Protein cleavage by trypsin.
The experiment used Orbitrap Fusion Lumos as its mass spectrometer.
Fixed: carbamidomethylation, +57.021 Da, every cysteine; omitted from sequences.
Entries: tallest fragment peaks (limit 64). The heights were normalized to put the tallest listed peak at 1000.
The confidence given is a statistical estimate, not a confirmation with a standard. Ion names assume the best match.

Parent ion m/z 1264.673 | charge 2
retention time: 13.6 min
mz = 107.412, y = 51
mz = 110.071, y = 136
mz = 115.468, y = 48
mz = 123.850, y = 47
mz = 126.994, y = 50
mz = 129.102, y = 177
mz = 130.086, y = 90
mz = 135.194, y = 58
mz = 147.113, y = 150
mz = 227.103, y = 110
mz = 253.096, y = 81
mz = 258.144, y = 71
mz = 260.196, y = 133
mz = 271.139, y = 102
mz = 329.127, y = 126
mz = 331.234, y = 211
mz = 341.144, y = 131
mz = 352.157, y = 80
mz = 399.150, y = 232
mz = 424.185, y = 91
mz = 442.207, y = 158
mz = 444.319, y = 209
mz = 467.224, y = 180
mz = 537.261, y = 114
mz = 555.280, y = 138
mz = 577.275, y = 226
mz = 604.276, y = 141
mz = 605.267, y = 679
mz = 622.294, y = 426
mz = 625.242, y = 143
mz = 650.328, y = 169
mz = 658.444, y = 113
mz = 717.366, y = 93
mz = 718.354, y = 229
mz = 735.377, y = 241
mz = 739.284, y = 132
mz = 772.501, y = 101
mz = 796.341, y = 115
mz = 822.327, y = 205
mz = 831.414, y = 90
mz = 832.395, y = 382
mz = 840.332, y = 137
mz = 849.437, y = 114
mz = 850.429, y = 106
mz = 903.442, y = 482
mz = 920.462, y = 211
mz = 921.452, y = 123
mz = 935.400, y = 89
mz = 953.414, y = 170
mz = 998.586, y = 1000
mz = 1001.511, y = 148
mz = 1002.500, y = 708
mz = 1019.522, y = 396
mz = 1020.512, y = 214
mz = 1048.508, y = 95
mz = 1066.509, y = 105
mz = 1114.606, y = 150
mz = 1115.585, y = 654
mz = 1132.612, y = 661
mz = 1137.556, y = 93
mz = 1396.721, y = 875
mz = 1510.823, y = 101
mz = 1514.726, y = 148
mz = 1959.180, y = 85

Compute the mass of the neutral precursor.
Neutral mass: 2527.331 Da; formula: (m/z − 1.00728) × 2.

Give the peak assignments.
y1 +K	147.113
y2 +L	260.196
y3 +A	331.234
y4 +L	444.319
y6 +TL	658.444
y7 +N	772.501
y9 +PE	998.586
y13	1396.721
b3 +QAA	271.139
b6 +VDH	622.294
b7 +I	735.377
b9 +NA	920.462
b10 +V	1019.522
b11 +I	1132.612
y1-H2O	129.102
y1-NH3	130.086
b5-H2O	467.224
b6-H2O	604.276
b6-NH3	605.267
b7-H2O	717.366
b7-NH3	718.354
b8-H2O	831.414
b8-NH3	832.395
b9-NH3	903.442
b10-H2O	1001.511
b10-NH3	1002.500
b11-H2O	1114.606
b11-NH3	1115.585
internal-PE	227.103
internal-PEN	341.144
internal-PEGD	399.150
internal-PENTL	555.280
internal-PEGDPE	625.242
imm H	110.071

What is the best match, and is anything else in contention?
QAAVDHINAVIPEGDPENTLLALK 99%

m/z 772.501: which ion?
What appears at m/z 772.501 is y7, namely the last 7 residues (NTLLALK), charge 1+.